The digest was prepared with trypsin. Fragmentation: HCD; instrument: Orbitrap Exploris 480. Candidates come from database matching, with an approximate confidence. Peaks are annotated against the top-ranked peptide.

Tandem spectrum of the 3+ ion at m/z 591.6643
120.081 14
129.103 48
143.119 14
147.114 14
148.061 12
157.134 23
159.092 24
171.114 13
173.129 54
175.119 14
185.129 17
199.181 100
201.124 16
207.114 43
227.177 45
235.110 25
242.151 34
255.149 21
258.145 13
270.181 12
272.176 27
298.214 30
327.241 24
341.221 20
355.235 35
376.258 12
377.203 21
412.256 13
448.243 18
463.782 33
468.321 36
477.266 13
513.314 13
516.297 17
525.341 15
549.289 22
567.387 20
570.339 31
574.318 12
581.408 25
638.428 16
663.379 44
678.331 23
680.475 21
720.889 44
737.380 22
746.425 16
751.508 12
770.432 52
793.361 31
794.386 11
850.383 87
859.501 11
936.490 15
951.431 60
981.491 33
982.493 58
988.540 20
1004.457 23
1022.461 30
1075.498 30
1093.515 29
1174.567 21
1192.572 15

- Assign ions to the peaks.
  147.114,y1
377.203,y3
448.243,y4
549.289,y5
678.331,y6
793.361,y7
850.383,y8
951.431,y9
1022.461,y10
1093.515,y11
1192.572,y12
227.177,b2
298.214,b3
468.321,b5
581.408,b6
680.475,b7
751.508,b8
129.103,y1-H2O
258.145,y2-H2O
1004.457,y10-H2O
1075.498,y11-H2O
1174.567,y12-H2O
199.181,a2
143.119,int. IG-CO
157.134,int. IA-CO
171.114,int. IG
185.129,int. IA
242.151,int. AIG
270.181,int. GIV
341.221,int. GIVA
355.235,int. IAIG

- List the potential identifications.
  LIAIGIVAATGDETATEK (firm)

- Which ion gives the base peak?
  m/z 199.181: a2, the first 2 residues (LI), charge 1+, minus CO.